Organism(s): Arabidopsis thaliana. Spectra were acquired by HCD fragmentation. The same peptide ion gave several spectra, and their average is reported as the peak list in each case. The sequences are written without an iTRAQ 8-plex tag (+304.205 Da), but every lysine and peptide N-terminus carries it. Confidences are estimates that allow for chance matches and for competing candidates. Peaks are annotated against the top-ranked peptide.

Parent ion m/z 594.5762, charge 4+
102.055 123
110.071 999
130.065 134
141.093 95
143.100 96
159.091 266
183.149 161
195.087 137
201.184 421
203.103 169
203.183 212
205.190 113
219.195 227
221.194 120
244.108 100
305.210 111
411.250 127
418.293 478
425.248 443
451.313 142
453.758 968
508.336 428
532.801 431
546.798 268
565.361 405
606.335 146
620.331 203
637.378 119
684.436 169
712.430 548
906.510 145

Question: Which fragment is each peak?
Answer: 102.055: imm. E, 110.071: imm. H, 159.091: imm. W, 195.087: int. HG, 244.108: int. GW, 305.210: intact tag, 418.293: b1, 425.248: b4++, 451.313: y1, 453.758: b5++, 508.336: y2, 546.798: b6++, 565.361: b2, 620.331: b7++, 637.378: y3, 684.436: a3, 712.430: b3, 906.510: b5

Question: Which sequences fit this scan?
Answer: IFFHGWFMGPLTEGK
Confidence: 99%
Other contenders: n/a

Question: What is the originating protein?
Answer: Myrosinase 1 (TGG1, P37702), residues 298 to 312.

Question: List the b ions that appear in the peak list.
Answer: b1, b2, b3, b4, b5, b6 and b7.

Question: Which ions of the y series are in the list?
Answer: y1, y2 and y3.